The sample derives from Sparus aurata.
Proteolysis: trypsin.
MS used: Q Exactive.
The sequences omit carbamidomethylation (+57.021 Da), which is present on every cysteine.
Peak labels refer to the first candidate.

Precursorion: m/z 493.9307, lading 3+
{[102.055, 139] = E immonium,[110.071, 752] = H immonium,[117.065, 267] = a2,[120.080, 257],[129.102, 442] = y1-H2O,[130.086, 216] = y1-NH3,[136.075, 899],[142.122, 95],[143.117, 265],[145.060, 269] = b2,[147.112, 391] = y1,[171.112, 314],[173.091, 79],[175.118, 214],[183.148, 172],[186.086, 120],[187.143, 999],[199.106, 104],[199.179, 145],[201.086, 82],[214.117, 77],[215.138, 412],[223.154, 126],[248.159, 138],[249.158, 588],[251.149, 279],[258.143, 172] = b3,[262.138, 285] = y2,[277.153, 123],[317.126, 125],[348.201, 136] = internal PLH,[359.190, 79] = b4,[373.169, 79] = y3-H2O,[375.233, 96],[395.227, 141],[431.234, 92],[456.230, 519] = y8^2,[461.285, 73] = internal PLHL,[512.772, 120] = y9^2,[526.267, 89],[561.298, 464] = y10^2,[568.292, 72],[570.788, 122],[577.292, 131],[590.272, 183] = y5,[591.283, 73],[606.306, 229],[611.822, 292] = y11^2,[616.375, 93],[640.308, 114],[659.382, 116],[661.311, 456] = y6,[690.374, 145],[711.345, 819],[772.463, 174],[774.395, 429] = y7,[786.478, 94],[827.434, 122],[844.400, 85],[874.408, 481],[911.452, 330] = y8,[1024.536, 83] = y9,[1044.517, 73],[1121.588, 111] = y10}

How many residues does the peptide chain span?
14 residues in total.

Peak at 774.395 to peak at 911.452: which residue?
The match is histidine (H): gap 137.057, residue mass 137.059.

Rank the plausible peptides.
SGLTPLHLAAQEDK
Reliability: very high
Also possible: nothing close

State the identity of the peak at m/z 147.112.
m/z 147.112 represents y1, namely the last residue (K), charge 1+.